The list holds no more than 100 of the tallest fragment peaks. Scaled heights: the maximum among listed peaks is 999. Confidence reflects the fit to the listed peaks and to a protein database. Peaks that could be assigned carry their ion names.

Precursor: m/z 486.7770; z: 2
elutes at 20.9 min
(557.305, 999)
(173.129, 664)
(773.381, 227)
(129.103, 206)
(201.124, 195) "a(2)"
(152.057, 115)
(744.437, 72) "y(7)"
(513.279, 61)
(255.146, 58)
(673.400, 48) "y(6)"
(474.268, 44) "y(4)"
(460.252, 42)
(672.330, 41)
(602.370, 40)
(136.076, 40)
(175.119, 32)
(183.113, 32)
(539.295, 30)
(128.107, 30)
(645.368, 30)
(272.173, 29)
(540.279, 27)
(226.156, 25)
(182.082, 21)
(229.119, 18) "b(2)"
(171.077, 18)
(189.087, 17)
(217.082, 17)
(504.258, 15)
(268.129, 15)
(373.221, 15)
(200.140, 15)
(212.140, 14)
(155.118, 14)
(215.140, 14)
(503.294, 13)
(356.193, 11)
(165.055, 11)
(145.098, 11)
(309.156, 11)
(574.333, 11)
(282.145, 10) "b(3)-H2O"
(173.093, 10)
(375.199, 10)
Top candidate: EVAAKAERV (fairly high)
Formula: C41H73N13O14
Precursor mass error: -0.6 ppm
Matched intensity: 11%
From protein: Putative RNA-binding protein Luc7-like 2 (LUC7L2, Q9Y383)
Protein's organism: Homo sapiens
Residues the ladder does not order: E1-V2, A4-K5, A6-V9

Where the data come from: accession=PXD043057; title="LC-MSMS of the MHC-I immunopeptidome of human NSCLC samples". The sample was obtained from Homo sapiens. Experimental condition: material: lung tumor tissue; clinical group: non-small cell lung carcinoma; extract: MHC class I immunoprecipitation (W6/32), eluted peptides. Peptides analyzed as is, no protease digest. The experiment used orbitrap as its mass spectrometer.